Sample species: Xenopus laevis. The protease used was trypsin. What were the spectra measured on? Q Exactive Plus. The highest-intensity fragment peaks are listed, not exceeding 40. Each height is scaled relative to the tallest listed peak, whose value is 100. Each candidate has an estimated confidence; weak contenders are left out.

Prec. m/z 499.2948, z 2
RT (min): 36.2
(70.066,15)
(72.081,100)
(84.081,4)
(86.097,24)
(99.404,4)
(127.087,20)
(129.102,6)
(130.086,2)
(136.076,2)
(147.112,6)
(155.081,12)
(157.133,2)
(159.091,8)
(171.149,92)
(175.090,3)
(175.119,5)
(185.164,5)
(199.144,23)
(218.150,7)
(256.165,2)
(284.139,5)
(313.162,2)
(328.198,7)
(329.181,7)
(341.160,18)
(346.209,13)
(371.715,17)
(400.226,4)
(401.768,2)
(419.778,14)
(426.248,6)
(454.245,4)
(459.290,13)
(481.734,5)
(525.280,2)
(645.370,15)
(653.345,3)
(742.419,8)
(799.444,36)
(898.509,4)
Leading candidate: VVGPWLQAK - 50%; else VVGPWIQAK - 50%
Mass alone cannot separate the I and L versions.
Precursor neutral mass: 996.575 Da
Fragment assignments, assuming the first: 147.112 -> y1; 218.150 -> y2; 346.209 -> y3; 459.290 -> y4; 645.370 -> y5; 742.419 -> y6; 371.715 -> y6(2+); 799.444 -> y7; 400.226 -> y7(2+); 898.509 -> y8; 199.144 -> b2; 256.165 -> b3; 129.102 -> y1-18; 130.086 -> y1-17; 328.198 -> y3-18; 329.181 -> y3-17; 171.149 -> a2; 127.087 -> internal-GP-28; 155.081 -> internal-GP; 284.139 -> internal-PW; 341.160 -> internal-GPW; 454.245 -> internal-GPWL; 525.280 -> internal-PWLQ; 70.066 -> imm P; 72.081 -> imm V; 84.081 -> imm K-17; 86.097 -> imm L/I; 159.091 -> imm W